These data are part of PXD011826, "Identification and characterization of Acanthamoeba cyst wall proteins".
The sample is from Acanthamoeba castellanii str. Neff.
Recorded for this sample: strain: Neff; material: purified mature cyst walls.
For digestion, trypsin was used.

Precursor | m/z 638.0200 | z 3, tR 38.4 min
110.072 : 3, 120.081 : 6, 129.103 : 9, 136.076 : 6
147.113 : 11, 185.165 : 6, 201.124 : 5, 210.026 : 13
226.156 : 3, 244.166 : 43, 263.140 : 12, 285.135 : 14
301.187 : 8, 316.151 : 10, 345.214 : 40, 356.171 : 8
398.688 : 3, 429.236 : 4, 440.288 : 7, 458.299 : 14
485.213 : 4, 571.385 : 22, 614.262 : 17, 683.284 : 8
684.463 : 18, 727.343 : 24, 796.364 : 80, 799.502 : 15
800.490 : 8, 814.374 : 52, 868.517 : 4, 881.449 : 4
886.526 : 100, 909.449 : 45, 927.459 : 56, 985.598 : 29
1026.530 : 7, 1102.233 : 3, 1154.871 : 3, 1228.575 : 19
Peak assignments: 110.072 -> H immonium, 120.081 -> F immonium, 129.103 -> y1-H2O+, 147.113 -> y1+, 201.124 -> int LS, 226.156 -> y2-H2O+, 244.166 -> y2+, 285.135 -> b2+, 316.151 -> int SDL, 345.214 -> y3+, 356.171 -> b3+, 398.688 -> b7-H2O++, 429.236 -> int SDLL, 440.288 -> y4-H2O+, 458.299 -> y4+, 485.213 -> b4+, 571.385 -> y5+, 614.262 -> b5+, 684.463 -> y6+, 727.343 -> b6+, 796.364 -> b7-H2O+, 799.502 -> y7+, 814.374 -> b7+, 868.517 -> y8-H2O+, 886.526 -> y8+, 909.449 -> b8-H2O+, 927.459 -> b8+, 985.598 -> y9+, 1026.530 -> b9+, 1228.575 -> b11+
Peptide candidates: {"FHAEELSLVSDLLLTPK": "99%"}
Chemical formula: C88H142N20O27
Calculated monoisotopic mass: 1911.0353 Da
Mass error: +1.5 ppm
Matched intensity: 91%
Backbone bonds with an ion: 15 of 16
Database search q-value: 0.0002
Protein: Survival factor 1 (ACA1_097720, L8GLM9)
Protein positions: 214-230
Taxon: Acanthamoeba castellanii
Residues whose order the peaks leave open: F1-H2